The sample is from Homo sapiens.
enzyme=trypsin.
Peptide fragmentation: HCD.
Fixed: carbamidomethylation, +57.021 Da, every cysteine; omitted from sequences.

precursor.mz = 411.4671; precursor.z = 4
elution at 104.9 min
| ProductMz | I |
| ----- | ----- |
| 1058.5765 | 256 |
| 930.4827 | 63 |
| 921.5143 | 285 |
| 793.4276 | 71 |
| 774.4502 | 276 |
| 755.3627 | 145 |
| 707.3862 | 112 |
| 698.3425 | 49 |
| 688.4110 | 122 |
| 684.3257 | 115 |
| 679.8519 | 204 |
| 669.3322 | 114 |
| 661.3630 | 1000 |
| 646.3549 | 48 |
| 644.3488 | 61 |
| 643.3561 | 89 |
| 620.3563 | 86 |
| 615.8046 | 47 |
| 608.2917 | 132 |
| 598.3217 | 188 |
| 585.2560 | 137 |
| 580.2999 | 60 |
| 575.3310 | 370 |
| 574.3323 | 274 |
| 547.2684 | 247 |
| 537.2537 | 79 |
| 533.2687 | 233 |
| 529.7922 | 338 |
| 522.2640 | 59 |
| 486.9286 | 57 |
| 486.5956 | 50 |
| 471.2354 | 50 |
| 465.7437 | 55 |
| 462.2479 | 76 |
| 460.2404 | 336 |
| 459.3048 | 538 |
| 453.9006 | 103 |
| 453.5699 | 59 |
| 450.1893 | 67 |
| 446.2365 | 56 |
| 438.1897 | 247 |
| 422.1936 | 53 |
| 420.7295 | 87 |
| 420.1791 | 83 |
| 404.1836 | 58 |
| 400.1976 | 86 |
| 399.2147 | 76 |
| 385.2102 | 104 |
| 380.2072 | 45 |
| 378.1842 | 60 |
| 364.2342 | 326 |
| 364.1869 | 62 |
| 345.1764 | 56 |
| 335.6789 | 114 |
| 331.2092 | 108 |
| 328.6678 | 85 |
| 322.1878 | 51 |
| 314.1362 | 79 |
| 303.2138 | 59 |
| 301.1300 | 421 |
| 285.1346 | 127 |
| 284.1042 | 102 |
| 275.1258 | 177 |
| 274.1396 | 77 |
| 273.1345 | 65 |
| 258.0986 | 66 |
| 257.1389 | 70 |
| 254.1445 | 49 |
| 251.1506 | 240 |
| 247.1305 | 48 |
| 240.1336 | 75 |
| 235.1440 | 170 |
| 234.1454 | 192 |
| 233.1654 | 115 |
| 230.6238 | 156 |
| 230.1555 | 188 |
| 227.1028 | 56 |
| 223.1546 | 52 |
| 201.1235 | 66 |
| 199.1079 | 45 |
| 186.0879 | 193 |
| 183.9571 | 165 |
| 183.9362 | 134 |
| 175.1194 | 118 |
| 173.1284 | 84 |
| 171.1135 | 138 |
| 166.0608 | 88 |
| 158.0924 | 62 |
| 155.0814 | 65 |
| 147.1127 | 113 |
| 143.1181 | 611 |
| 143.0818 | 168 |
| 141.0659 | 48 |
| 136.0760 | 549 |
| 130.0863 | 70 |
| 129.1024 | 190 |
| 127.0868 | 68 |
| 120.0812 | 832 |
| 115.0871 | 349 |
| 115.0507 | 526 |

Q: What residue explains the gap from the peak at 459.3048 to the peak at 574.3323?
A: The step is 115.0275; aspartate (D) has residue mass 115.0269 and matches it.

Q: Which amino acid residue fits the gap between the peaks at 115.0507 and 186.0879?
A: Observed difference: 71.0372. Matching residue: alanine (A). Residue mass: 71.0371.

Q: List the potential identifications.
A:
#1 (+43.01)-AAVYHHFISDGVRK (0.99)

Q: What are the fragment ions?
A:
ion	m/z
b1	115.0507
imm(F)	120.0812
y1-H2O	129.1024
y1-NH3	130.0863
imm(Y)	136.0760
AV-CO internal	143.1181
y1	147.1127
a2	158.0924
AV internal	171.1135
IS-CO internal	173.1284
b2	186.0879
IS internal	201.1235
y4(2+)	230.1555
HH-CO internal	247.1305
HF-CO internal	257.1389
YH-CO internal	273.1345
HH internal	275.1258
HF internal	285.1346
YH internal	301.1300
y2	303.2138
y10(3+)	399.2147
VYH internal	400.1976
HHF internal	422.1936
YHH internal	438.1897
y11(3+)	453.5699
y4	459.3048
AVYH internal	471.2354
y12(3+)	486.5956
y12(3+)+i	486.9286
y9(2+)	529.7922
y5	574.3323
YHHF internal	585.2560
y10(2+)	598.3217
y6-H2O	643.3561
y6	661.3630
y11(2+)	679.8519
y7	774.4502
y8	921.5143
y9	1058.5765

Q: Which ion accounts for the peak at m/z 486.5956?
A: The peak at m/z 486.5956 is assigned to y12(3+), which represents the last 12 residues (VYHHFISDGVRK), charge 3+.

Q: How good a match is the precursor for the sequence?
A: Computed m/z 411.4667, giving +1.0 ppm error.

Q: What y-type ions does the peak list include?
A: y1, y2, y4, y5, y6, y7, y8, y9, y10, y11 and y12.

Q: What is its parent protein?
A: Complement C3 (C3, P01024), residues 914 to 927.